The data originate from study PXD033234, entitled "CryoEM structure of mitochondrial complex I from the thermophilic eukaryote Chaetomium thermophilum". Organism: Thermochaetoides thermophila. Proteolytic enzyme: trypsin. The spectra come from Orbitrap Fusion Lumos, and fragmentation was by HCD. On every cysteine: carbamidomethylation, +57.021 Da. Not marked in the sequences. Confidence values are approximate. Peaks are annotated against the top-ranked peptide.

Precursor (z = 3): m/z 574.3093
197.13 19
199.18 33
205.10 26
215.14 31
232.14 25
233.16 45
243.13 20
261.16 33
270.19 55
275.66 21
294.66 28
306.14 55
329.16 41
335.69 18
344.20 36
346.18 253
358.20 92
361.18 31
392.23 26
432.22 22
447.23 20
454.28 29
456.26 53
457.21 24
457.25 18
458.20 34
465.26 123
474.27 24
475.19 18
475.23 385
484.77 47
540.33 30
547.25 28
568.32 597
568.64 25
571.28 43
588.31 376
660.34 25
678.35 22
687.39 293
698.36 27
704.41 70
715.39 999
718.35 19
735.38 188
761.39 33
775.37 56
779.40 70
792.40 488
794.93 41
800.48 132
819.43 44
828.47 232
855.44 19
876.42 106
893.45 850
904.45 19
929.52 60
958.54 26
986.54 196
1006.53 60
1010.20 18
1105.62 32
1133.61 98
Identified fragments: y3 +GRN at 346.18, y4 +E at 475.23, y5 +L at 588.31, y5 2+ at 294.66, y6 +F at 735.38, y7 +G at 792.40, y8 +T at 893.45, y8 2+ at 447.23, y9 +I at 1006.53, b2 +RL at 270.19, b4 +PS at 454.28, b5 +N at 568.32, b6 +F at 715.39, b6 2+ at 358.20, b7 +I at 828.47, b8 +T at 929.52, b8 2+ at 465.26, b9 +G at 986.54, b10 +F at 1133.61, b14 2+ at 794.93, y3-NH3 at 329.16, y4-H2O at 457.21, y4-NH3 at 458.20, y5-NH3 at 571.28, y6-NH3 at 718.35, y7-NH3 at 775.37, y8-NH3 at 876.42, b5-H2O 2+ at 275.66, b6-NH3 at 698.36, b8-H2O 2+ at 456.26, b9-H2O 2+ at 484.77, a5 at 540.33, a6 at 687.39, a7 at 800.48, a9 at 958.54, a10 at 1105.62, prec-NH3 3+ at 568.64, internal IT-H2O at 197.13, internal GF at 205.10, internal IT at 215.14, internal FI-CO at 233.16, internal LE at 243.13, internal FI at 261.16, internal TGF at 306.14, internal PSNFIT at 660.34
Proposed peptide: RLPSNFITGFLEGRN
Confidence: confident, 99%
Molecular formula: C77H121N23O22
Calculated monoisotopic mass: 1719.9057 Da
Precursor error: +0.2 ppm
Matched intensity: 92%
Bond coverage: 11 of 14
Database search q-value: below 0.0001
Protein match: NADH-ubiquinone oxidoreductase B14 subunit-like protein (CTHT_0023140, G0S4Q3)
Protein positions: 110-124